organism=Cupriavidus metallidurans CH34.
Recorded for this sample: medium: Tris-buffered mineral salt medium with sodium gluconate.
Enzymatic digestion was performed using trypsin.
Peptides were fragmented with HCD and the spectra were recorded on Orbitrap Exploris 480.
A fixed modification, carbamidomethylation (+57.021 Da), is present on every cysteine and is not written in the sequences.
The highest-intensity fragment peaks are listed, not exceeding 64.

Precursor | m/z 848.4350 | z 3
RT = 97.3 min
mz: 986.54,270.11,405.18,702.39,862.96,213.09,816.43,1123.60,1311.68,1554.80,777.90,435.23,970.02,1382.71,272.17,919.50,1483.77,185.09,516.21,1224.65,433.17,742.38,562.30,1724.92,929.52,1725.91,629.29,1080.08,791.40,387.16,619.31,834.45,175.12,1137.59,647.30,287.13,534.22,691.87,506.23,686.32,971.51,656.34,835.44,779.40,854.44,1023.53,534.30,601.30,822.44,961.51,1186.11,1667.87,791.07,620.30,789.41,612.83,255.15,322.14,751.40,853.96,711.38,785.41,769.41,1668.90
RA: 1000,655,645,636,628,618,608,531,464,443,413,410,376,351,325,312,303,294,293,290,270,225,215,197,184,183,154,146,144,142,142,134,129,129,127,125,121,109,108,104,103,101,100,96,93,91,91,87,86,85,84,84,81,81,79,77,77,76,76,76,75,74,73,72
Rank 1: ATPDGYTLGIATASTHGINPAVYPR
How sure: near certain, 99%
Modifications: none
Molecular formula: C113H175N31O36
Monoisotopic mass: 2542.2816 Da
Error: +0.6 ppm
Bonds covered: 21 of 24
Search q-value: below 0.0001
Organism: Cupriavidus metallidurans
Measured neutral mass: 2542.283 Da
Order not shown by the fragments: A1-T2, G5-Y6, P20-A21
Matched peaks: 175.12 = y1 | 185.09 = PD-28 internal | 213.09 = PD internal | 255.15 = y2-17 | 270.11 = PDG internal | 272.17 = y2 | 322.14 = GYT internal | 433.17 = PDGY internal | 435.23 = y3 | 534.22 = PDGYT internal | 534.30 = y4 | 562.30 = y10(2+) | 612.83 = y11(2+) | 647.30 = PDGYTL internal | 656.34 = y12(2+) | 691.87 = y13(2+) | 702.39 = y6 | 742.38 = y14(2+) | 777.90 = y15(2+) | 791.07 = y23(3+) | 791.40 = y23(3+)+i | 816.43 = y7 | 834.45 = y16(2+) | 853.96 = y17-18(2+) | 854.44 = y17-17(2+) | 862.96 = y17(2+) | 919.50 = y18(2+) | 929.52 = y8 | 961.51 = y19-17(2+) | 970.02 = y19(2+) | 986.54 = y9 | 1080.08 = y21(2+) | 1123.60 = y10 | 1137.59 = y22(2+) | 1186.11 = y23(2+) | 1224.65 = y11 | 1311.68 = y12 | 1382.71 = y13 | 1483.77 = y14 | 1554.80 = y15 | 1667.87 = y16 | 1724.92 = y17